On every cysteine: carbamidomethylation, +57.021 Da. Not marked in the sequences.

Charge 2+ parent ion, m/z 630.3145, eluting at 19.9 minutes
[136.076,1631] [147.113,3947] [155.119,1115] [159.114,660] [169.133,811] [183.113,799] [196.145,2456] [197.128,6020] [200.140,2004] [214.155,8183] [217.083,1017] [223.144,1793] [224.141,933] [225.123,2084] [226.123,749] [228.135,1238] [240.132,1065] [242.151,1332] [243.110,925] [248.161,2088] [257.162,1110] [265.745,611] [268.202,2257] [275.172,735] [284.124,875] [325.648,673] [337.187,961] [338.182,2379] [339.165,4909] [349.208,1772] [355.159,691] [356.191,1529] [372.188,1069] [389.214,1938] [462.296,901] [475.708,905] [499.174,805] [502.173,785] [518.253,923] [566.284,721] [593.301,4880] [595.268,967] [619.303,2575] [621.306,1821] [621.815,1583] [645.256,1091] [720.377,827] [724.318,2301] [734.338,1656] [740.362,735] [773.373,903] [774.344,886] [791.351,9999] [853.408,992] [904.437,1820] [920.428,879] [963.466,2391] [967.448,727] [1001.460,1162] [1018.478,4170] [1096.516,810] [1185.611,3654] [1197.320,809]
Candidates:
1. QINIGDTENQK (confident)
Elemental formula: C51H86N16O21; Calculated mass: 1258.6153 Da; Precursor error: -0.7 ppm; Cleavages seen: 10 of 10; Order taken from the database: none
Fragment annotation: 147.113 is y1, 275.172 is y2, 389.214 is y3, 518.253 is y4, 619.303 is y5, 734.338 is y6, 791.351 is y7, 904.437 is y8, 1018.478 is y9, 566.284 is y10 2+, 242.151 is b2, 356.191 is b3, 257.162 is y2-H2O, 372.188 is y3-NH3, 1001.460 is y9-NH3, 224.141 is b2-H2O, 225.123 is b2-NH3, 338.182 is b3-H2O, 339.165 is b3-NH3, 853.408 is b8-H2O, 967.448 is b9-H2O, 214.155 is a2, 621.306 is precursor-H2O 2+, 200.140 is internal IN-CO, 217.083 is internal DT, 228.135 is internal IN, 243.110 is internal NQ

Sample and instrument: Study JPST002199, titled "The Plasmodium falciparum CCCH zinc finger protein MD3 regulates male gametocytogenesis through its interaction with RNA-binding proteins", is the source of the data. Experimental condition: organism: Plasmodium falciparum. The peptides result from digestion with trypsin. The data were collected using HCD fragmentation.